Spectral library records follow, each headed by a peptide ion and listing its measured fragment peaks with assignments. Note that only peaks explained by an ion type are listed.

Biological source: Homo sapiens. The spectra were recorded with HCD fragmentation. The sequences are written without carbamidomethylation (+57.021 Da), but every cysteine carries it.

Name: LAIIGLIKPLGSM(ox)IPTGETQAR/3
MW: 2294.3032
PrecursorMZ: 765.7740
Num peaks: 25
157.134 11 a2
171.113 7 internal IG
175.119 11 y1
185.129 31 b2
199.181 15 internal II-CO
227.175 7 internal II
242.186 6 internal IK
284.197 13 internal IIG
298.213 35 b3
355.234 10 internal AIIG
397.282 7 internal IIGL
411.298 6 b4
430.217 31 y8++
468.318 13 b5
475.263 6 y4
581.402 12 b6
661.326 9 y6
737.372 11 y14++
762.375 14 y7
801.420 11 y15++
859.427 100 y8
943.015 18 y18++
972.513 6 y9
999.559 10 y19++
1473.738 14 y14
Probability correct: 99%